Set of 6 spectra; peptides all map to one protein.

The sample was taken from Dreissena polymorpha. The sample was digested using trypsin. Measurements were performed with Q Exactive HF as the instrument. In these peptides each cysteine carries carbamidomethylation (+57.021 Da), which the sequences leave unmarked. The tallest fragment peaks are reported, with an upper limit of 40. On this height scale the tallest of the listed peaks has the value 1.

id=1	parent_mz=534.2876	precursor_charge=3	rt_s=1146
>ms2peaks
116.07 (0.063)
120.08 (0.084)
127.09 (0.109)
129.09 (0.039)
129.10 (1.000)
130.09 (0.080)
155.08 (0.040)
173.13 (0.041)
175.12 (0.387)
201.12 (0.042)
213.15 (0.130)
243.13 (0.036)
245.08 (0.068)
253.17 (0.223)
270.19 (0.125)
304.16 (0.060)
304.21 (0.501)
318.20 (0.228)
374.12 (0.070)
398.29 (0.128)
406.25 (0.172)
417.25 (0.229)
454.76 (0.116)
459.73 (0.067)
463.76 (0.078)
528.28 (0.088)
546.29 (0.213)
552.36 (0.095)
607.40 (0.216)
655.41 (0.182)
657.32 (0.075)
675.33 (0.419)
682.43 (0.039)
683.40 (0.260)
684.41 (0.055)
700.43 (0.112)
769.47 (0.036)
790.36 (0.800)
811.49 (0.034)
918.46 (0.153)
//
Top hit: LRKPGMKDEELER
ID confidence: secure
Lower-ranked matches: none close
Annotated peaks: [(127.09, "b2-NH3(2+)"), (155.08, "internal PG"), (175.12, "y1"), (243.13, "internal EL"), (245.08, "internal DE"), (253.17, "b2-NH3"), (270.19, "b2"), (304.16, "y2"), (374.12, "internal DEE"), (398.29, "b3"), (406.25, "b7(2+)"), (417.25, "y3"), (454.76, "b8-H2O(2+)"), (459.73, "y7(2+)"), (463.76, "b8(2+)"), (528.28, "b9(2+)"), (546.29, "y4"), (552.36, "b5"), (655.41, "a6"), (657.32, "y5-H2O"), (675.33, "y5"), (683.40, "b6"), (790.36, "y6"), (811.49, "b7"), (918.46, "y7")]

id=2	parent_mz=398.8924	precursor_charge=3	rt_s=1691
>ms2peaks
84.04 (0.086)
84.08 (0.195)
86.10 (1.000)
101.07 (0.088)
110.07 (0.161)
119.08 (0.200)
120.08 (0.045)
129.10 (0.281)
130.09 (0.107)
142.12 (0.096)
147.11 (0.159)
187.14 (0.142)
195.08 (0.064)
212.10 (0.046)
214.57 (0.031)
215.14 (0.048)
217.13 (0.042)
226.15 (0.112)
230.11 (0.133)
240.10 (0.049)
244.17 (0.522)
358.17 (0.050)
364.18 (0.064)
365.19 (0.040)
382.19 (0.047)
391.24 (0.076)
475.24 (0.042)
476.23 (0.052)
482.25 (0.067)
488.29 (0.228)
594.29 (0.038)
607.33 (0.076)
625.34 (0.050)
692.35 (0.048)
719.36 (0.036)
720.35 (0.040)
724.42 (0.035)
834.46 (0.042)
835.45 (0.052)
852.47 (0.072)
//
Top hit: ITQQVHPFPK
ID confidence: secure
Lower-ranked matches: none close
Annotated peaks: [(84.04, "Q-NH3 immonium"), (84.08, "K-NH3 immonium"), (86.10, "L/I immonium"), (101.07, "Q immonium"), (110.07, "H immonium"), (120.08, "F immonium"), (129.10, "y1-H2O"), (130.09, "y1-NH3"), (147.11, "y1"), (187.14, "a2"), (212.10, "internal TQ-H2O"), (215.14, "b2"), (226.15, "y2-H2O"), (230.11, "internal TQ"), (244.17, "y2"), (358.17, "internal TQQ"), (365.19, "internal QVH"), (382.19, "internal HPF"), (391.24, "y3"), (482.25, "y8-NH3(2+)"), (488.29, "y4"), (625.34, "y5"), (724.42, "y6"), (835.45, "y7-NH3"), (852.47, "y7")]

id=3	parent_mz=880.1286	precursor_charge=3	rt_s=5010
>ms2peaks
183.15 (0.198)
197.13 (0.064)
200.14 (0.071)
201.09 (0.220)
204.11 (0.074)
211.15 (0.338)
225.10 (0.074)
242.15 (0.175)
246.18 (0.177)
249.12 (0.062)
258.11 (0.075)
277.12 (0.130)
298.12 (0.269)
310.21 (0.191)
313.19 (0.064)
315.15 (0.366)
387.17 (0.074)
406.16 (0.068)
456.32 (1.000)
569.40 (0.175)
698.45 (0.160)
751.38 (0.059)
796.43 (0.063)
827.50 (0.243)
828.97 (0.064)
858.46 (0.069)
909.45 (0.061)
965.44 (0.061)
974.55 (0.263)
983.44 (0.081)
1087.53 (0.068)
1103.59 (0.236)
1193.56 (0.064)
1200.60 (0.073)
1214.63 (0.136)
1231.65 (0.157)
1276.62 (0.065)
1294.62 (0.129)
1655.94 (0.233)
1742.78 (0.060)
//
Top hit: AEWQMLSHPLTLQEFEELPLVK
ID confidence: secure
Lower-ranked matches: none close
Annotated peaks: [(183.15, "internal PL-CO"), (201.09, "b2"), (211.15, "internal PL"), (225.10, "internal SH"), (242.15, "internal LQ"), (246.18, "y2"), (249.12, "internal EF-CO"), (258.11, "internal QE"), (277.12, "internal EF"), (310.21, "internal PLV"), (315.15, "internal WQ"), (387.17, "b3"), (406.16, "internal EFE"), (456.32, "y4"), (569.40, "y5"), (698.45, "y6"), (827.50, "y7"), (974.55, "y8"), (983.44, "b8"), (1103.59, "y9"), (1193.56, "b10"), (1214.63, "y10-NH3"), (1231.65, "y10"), (1276.62, "b11-H2O"), (1294.62, "b11"), (1655.94, "y14")]

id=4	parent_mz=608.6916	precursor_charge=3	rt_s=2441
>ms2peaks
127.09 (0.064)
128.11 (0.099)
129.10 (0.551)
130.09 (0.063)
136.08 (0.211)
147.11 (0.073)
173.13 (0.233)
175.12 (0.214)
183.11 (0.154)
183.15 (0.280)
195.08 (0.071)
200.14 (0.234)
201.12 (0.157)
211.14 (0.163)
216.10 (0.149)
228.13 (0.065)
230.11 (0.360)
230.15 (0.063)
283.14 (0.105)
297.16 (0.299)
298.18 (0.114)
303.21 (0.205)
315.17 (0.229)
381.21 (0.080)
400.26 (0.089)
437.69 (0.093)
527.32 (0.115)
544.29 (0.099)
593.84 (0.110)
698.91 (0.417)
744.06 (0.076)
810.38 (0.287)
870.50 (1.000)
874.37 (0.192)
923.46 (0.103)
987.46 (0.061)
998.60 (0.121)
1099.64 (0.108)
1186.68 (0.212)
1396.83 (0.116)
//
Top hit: VTNIPISTKPIEVEKR
ID confidence: secure
Lower-ranked matches: none close
Annotated peaks: [(173.13, "a2"), (175.12, "y1"), (183.11, "b2-H2O"), (183.15, "internal IP-CO"), (200.14, "internal NI-CO"), (201.12, "b2"), (211.14, "internal IP"), (216.10, "internal TN"), (228.13, "internal NI"), (230.15, "internal TK"), (297.16, "b3-H2O"), (303.21, "y2"), (315.17, "b3"), (527.32, "internal PISTK"), (593.84, "y10(2+)"), (698.91, "y12(2+)"), (870.50, "y7"), (998.60, "y8"), (1099.64, "y9"), (1186.68, "y10"), (1396.83, "y12")]

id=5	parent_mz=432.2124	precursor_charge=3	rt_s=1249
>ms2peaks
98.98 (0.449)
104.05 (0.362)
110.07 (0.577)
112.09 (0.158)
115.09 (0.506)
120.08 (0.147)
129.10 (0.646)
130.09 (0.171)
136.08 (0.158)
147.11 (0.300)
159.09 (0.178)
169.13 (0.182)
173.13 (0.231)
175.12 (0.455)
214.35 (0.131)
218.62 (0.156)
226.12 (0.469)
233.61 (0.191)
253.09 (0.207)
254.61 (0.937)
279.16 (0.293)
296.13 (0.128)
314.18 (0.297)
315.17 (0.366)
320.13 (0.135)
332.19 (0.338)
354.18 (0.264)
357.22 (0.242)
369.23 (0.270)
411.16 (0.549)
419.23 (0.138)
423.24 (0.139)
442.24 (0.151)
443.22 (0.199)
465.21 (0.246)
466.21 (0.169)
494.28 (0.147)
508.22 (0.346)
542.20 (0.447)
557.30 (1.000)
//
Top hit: GTHDMPVPQQGK
ID confidence: secure
Lower-ranked matches: none close
Annotated peaks: [(104.05, "M immonium"), (110.07, "H immonium"), (129.10, "y1-H2O"), (130.09, "y1-NH3"), (147.11, "y1"), (279.16, "y5(2+)"), (296.13, "b3"), (314.18, "y3-H2O"), (315.17, "y3-NH3"), (320.13, "b6(2+)"), (332.19, "y3"), (354.18, "internal PQQ"), (411.16, "b4"), (442.24, "y4-H2O"), (443.22, "y4-NH3"), (542.20, "b5"), (557.30, "y5")]

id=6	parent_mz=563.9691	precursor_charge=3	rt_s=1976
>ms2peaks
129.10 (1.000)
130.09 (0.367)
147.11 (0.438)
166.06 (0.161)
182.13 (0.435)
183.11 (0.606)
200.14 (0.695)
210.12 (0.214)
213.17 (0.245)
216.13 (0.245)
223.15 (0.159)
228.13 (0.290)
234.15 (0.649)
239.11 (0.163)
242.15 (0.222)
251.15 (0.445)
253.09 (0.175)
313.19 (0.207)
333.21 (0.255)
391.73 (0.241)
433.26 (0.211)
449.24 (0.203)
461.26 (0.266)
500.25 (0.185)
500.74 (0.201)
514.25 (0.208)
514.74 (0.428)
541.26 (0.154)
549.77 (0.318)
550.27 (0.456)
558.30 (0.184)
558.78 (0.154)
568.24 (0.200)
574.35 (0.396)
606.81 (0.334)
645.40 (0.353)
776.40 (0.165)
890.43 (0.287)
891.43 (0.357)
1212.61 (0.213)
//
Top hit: QVLHTVDDHAIQVSK
ID confidence: secure
Lower-ranked matches: none close
Annotated peaks: [(129.10, "y1-H2O"), (130.09, "y1-NH3"), (147.11, "y1"), (200.14, "a2"), (210.12, "b2-H2O"), (216.13, "y2-H2O"), (223.15, "internal LH-CO"), (228.13, "b2"), (234.15, "y2"), (239.11, "internal HT"), (242.15, "internal IQ"), (251.15, "internal LH"), (253.09, "internal DH"), (313.19, "internal AIQ"), (333.21, "y3"), (391.73, "y7(2+)"), (449.24, "y8(2+)"), (514.25, "b9-H2O(2+)"), (514.74, "b9-NH3(2+)"), (549.77, "b10-H2O(2+)"), (550.27, "b10-NH3(2+)"), (558.30, "precursor-NH3(3+)"), (558.78, "b10(2+)"), (574.35, "y5"), (606.81, "y11(2+)"), (645.40, "y6"), (776.40, "b7-NH3"), (890.43, "b8-H2O"), (891.43, "b8-NH3"), (1212.61, "y11")]

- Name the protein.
  Transglutaminase-like domain-containing protein (DPMN_165243, A0A9D4EVQ6).

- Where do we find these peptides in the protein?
  AEWQMLSHPLTLQEFEELPLVK (213-234), LRKPGMKDEELER (405-417), GTHDMPVPQQGK (568-579), VTNIPISTKPIEVEKR (580-595), QVLHTVDDHAIQVSK (642-656), ITQQVHPFPK (1197-1206).

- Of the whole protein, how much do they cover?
  88 of 1299 amino acid residues (7%).